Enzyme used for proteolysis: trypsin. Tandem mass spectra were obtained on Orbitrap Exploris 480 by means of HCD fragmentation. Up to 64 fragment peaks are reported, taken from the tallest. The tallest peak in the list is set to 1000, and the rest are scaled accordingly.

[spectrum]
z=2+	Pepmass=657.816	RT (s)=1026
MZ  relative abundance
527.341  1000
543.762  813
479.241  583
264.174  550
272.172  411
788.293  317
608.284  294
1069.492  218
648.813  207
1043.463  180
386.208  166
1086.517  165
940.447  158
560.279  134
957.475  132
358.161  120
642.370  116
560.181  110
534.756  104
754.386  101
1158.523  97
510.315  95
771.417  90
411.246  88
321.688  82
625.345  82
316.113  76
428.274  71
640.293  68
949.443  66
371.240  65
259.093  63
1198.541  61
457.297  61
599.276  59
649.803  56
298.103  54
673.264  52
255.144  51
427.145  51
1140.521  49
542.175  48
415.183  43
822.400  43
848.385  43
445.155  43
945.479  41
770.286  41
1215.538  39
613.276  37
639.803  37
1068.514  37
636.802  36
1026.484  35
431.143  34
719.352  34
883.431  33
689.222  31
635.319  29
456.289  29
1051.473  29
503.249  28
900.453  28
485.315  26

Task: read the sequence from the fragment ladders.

Charge 2+ and m/z 657.816 put the neutral mass of the precursor at 1313.617 Da.

The y series is read from the C-terminus and starts from water plus a proton (19.018):
y2 272.172: +253.154 = a gap that fits P + R (order open)
y3 428.274: +156.102 = R
y4 527.341: +99.067 = V
y5 642.370: +115.029 = D
y6 771.417: +129.047 = E
y7 900.453: +129.036 = E
y8 957.475: +57.022 = G
y9 1086.517: +129.042 = E
Delta mass, final y ion to intact peptide (MH+): 228.11 = a gap that fits D + L/I, or E + V, or M + P (order open)

Here is the b series, read from the N-terminus and starting from a proton (1.007):
b ion 358.161: +357.154 = a gap of unknown composition
b ion 415.183: +57.022 = G
b ion 673.264: +258.081 = a mass that would fit E + E
b ion 788.293: +115.029 = D
b ion 1043.463: +255.170 = a gap that fits R + V (order open)
b ion 1140.521: +97.058 = P
MH+ less water exceeds the last b ion by 156.09, corresponding to R

Combined: <228.11>EGEEDVRPR. These steps give only the mass of each gap.

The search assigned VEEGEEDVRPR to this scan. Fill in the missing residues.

228.11: VE, 228.111 by calculation
Total: 1313.621 Da calculated, 1313.617 Da from the precursor.

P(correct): 99%
Labelled peaks: 527.341 is y4, 543.762 is y9 2+, 479.241 is y8 2+, 272.172 is y2, 788.293 is b7, 608.284 is y10 2+, 1069.492 is y9-NH3, 648.813 is precursor-H2O 2+, 1043.463 is b9, 386.208 is y6 2+, 1086.517 is y9, 940.447 is y8-NH3, 957.475 is y8, 358.161 is b3, 642.370 is y5, 534.756 is y9-H2O 2+, 754.386 is y6-NH3, 510.315 is y4-NH3, 771.417 is y6, 411.246 is y3-NH3, 321.688 is y5 2+, 625.345 is y5-NH3, 316.113 is EEG internal, 428.274 is y3, 259.093 is EE internal, 1198.541 is y10-NH3, 599.276 is y10-H2O 2+, 298.103 is EEG-H2O internal, 673.264 is b6, 255.144 is y2-NH3, 1140.521 is b10, 415.183 is b4, 445.155 is EEGE internal, 770.286 is b7-H2O, 1068.514 is y9-H2O, 431.143 is GEED internal, 883.431 is y7-NH3, 900.453 is y7